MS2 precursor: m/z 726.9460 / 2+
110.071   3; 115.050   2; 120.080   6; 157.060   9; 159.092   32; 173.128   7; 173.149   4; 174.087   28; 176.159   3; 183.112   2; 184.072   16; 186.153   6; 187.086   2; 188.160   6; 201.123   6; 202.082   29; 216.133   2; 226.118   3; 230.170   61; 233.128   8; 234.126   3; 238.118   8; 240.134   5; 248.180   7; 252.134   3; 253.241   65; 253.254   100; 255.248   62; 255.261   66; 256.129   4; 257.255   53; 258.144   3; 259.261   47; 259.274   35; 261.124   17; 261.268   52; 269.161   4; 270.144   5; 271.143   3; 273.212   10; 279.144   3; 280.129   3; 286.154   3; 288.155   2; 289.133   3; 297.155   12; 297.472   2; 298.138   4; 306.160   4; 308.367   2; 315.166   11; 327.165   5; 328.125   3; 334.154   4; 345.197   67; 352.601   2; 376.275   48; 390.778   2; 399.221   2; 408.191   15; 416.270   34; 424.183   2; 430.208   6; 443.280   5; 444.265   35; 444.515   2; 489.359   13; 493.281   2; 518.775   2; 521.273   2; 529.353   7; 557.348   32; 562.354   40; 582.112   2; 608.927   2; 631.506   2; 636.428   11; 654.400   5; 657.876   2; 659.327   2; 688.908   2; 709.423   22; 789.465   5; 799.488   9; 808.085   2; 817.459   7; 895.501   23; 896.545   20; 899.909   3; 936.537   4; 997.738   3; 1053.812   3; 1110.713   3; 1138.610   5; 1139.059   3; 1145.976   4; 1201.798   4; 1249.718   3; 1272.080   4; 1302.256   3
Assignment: [+229.1629]-DVLPYFLK[+229.1629] - unlikely, 35% / [+229.1629]-DVLPYFIK[+229.1629] - unlikely, 30% / [+229.1629]-DVIPYFLK[+229.1629] - unlikely, 30%
Leucine and isoleucine cannot be told apart here.
Precursor neutral mass: 1451.877 Da
Peak annotations, taking the likeliest candidate:
ion	m/z
Imm-F	120.080
intact tag	230.170
b1	345.197
y1	376.275
int PYF	408.191
a2	416.270
b2	444.265
y2	489.359
int LPYF	521.273
a3	529.353
b3	557.348
y3	636.428
b4	654.400
a5	789.465
y4	799.488
b5	817.459
y5	896.545

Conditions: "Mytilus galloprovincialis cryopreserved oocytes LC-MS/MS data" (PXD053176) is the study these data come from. Species of origin: Mytilus galloprovincialis. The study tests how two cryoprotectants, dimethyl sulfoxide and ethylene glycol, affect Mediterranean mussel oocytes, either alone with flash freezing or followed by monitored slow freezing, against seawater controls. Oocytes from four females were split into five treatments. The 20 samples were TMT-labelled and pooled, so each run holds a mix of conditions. Sample conditions: material: oocytes; multiplexed conditions: seawater control, DMSO 1.5 M, ethylene glycol 1.5 M, each cryoprotectant with flash freezing or monitored slow freezing; fraction: 7. Digest: trypsin. Spectra from LTQ Orbitrap Elite.